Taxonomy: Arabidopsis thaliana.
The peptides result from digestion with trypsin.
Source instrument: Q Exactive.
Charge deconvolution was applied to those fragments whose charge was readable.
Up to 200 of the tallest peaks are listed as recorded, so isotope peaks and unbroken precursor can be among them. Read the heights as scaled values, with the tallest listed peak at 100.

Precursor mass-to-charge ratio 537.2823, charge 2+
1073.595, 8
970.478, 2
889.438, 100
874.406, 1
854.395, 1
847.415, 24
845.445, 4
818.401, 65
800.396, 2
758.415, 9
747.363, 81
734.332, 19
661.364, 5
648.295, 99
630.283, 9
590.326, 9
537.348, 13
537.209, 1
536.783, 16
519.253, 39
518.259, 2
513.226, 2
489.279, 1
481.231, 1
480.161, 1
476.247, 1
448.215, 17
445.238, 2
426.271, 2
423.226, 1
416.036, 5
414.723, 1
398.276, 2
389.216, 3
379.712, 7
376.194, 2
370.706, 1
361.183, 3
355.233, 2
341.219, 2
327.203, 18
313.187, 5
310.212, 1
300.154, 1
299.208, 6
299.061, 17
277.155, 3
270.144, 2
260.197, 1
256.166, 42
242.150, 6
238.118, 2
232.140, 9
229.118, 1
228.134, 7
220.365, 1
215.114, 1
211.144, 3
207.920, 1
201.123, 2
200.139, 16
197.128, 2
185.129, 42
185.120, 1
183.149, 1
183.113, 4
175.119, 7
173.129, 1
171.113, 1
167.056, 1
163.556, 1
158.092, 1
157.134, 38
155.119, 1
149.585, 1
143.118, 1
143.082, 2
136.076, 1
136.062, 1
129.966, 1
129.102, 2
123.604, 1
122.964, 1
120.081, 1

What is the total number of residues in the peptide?
Peptide length = 11 residues.

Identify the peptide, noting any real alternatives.
1) ALAAVEASEGR	almost certain, 99%

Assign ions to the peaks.
| m/z | ion |
|---|---|
| 175.12 | y1 |
| 232.14 | y2 |
| 361.18 | y3 |
| 448.22 | y4 |
| 519.25 | y5 |
| 648.30 | y6 |
| 747.36 | y7 |
| 818.40 | y8 |
| 889.44 | y9 |
| 185.13 | b2 |
| 256.17 | b3 |
| 327.20 | b4 |
| 426.27 | b5 |
| 158.09 | y1-NH3 |
| 215.11 | y2-NH3 |
| 630.28 | y6-H2O |
| 800.40 | y8-H2O |
| 157.13 | a2 |
| 299.21 | a4 |
| 398.28 | a5 |
| 143.08 | int AA |
| 143.12 | int AV-CO |
| 171.11 | int AV |
| 201.12 | int VE-CO |
| 229.12 | int VE |
| 242.15 | int AAV |
| 300.15 | int AVE |
| 355.23 | int LAAV |